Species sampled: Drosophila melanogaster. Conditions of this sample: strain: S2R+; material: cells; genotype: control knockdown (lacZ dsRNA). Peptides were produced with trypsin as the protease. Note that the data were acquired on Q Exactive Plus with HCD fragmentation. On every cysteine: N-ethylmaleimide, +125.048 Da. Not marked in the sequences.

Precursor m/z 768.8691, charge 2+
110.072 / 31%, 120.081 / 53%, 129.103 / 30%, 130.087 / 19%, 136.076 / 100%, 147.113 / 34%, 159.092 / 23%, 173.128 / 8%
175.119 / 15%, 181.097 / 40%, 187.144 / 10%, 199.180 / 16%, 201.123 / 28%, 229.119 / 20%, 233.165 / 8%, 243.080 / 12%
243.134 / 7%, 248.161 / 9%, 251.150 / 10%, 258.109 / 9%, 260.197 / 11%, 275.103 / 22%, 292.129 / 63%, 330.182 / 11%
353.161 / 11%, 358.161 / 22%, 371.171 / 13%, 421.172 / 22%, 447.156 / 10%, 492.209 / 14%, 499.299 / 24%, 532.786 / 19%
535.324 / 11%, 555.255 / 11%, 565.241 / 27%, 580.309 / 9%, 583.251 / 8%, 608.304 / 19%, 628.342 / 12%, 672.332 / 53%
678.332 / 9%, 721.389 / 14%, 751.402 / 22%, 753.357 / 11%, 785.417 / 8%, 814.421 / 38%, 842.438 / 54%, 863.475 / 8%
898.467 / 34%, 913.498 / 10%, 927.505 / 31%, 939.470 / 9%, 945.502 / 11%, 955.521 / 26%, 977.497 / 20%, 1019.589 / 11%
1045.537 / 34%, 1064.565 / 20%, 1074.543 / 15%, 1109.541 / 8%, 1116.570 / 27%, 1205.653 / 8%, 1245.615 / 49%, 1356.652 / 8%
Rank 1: YQEAFFSEQFLK, probability 0.99
Precursor error: -3.9 ppm; Matched intensity: 41%; Backbone bonds with an ion: 8 of 11; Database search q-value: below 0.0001; Neutral mass: 1535.724 Da; Residues whose order the peaks leave open: Y1-Q2, S7-E8, Q9-F10
Marked peaks:
110.072 / 31% [unknown], 120.081 / 53% [immonium F], 129.103 / 30% [y1-18], 130.087 / 19% [y1-17], 136.076 / 100% [immonium Y], 147.113 / 34% [y1], 159.092 / 23% [unknown], 173.128 / 8% [unknown]
175.119 / 15% [unknown], 181.097 / 40% [unknown], 187.144 / 10% [unknown], 199.180 / 16% [unknown], 201.123 / 28% [unknown], 229.119 / 20% [unknown], 233.165 / 8% [unknown], 243.080 / 12% [unknown]
243.134 / 7% [unknown], 248.161 / 9% [unknown], 251.150 / 10% [unknown], 258.109 / 9% [unknown], 260.197 / 11% [y2], 275.103 / 22% [b2-17], 292.129 / 63% [b2], 330.182 / 11% [unknown]
353.161 / 11% [unknown], 358.161 / 22% [unknown], 371.171 / 13% [unknown], 421.172 / 22% [b3], 447.156 / 10% [unknown], 492.209 / 14% [b4], 499.299 / 24% [unknown], 532.786 / 19% [unknown]
535.324 / 11% [y4], 555.255 / 11% [unknown], 565.241 / 27% [unknown], 580.309 / 9% [unknown], 583.251 / 8% [unknown], 608.304 / 19% [unknown], 628.342 / 12% [unknown], 672.332 / 53% [unknown]
678.332 / 9% [y11-18(2+)], 721.389 / 14% [unknown], 751.402 / 22% [y6], 753.357 / 11% [unknown], 785.417 / 8% [unknown], 814.421 / 38% [unknown], 842.438 / 54% [unknown], 863.475 / 8% [unknown]
898.467 / 34% [y7], 913.498 / 10% [unknown], 927.505 / 31% [unknown], 939.470 / 9% [unknown], 945.502 / 11% [unknown], 955.521 / 26% [unknown], 977.497 / 20% [unknown], 1019.589 / 11% [unknown]
1045.537 / 34% [y8], 1064.565 / 20% [unknown], 1074.543 / 15% [unknown], 1109.541 / 8% [unknown], 1116.570 / 27% [y9], 1205.653 / 8% [unknown], 1245.615 / 49% [y10], 1356.652 / 8% [y11-17]